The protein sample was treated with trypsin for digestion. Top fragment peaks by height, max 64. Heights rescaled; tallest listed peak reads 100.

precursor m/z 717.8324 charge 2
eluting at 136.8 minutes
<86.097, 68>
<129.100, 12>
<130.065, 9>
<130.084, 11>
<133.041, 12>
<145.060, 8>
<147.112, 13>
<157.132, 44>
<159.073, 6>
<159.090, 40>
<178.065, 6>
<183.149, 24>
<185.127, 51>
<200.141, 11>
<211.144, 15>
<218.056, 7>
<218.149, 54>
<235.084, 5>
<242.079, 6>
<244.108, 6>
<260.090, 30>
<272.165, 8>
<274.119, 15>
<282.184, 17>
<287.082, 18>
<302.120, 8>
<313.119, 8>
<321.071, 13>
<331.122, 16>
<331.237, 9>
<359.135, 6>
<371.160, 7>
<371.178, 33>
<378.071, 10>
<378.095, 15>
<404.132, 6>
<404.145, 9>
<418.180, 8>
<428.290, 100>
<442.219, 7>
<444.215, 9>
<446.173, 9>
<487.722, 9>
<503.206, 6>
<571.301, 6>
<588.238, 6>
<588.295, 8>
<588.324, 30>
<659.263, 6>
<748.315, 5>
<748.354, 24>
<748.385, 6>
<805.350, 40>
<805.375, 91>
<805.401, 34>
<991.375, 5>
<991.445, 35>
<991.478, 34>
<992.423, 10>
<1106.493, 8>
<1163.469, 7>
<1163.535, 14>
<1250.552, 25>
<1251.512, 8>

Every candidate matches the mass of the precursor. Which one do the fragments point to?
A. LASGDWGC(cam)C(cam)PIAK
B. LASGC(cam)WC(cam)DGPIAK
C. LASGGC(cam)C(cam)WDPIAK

LASGDWGC(cam)C(cam)PIAK, listed as A. Number of matched b and y ions: 14 for A, 9 for B and 9 for C.

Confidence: 99%
Assignments:
imm L/I: 86.10
y(1)-18: 129.10
y(1)-17: 130.08
imm C(cam): 133.04
internal-SG: 145.06
y(1): 147.11
a(2): 157.13
imm W: 159.09
internal-PI-28: 183.15
b(2): 185.13
y(2)-18: 200.14
internal-PI: 211.14
y(2): 218.15
internal-SGD-18: 242.08
internal-WG: 244.11
internal-SGD: 260.09
b(3): 272.17
internal-DW-28: 274.12
internal-PIA: 282.18
internal-DW: 302.12
internal-C(cam)C(cam): 321.07
internal-ASGD: 331.12
y(3): 331.24
internal-GDW: 359.14
internal-C(cam)PI: 371.18
internal-GC(cam)C(cam): 378.10
internal-WGC(cam): 404.15
y(4): 428.29
internal-C(cam)PIA: 442.22
b(5): 444.22
internal-SGDW: 446.17
y(8)-17^2: 487.72
y(5)-17: 571.30
y(5): 588.32
y(6): 748.35
y(7): 805.38
y(8): 991.45
y(9): 1106.49
y(10): 1163.47
y(11): 1250.55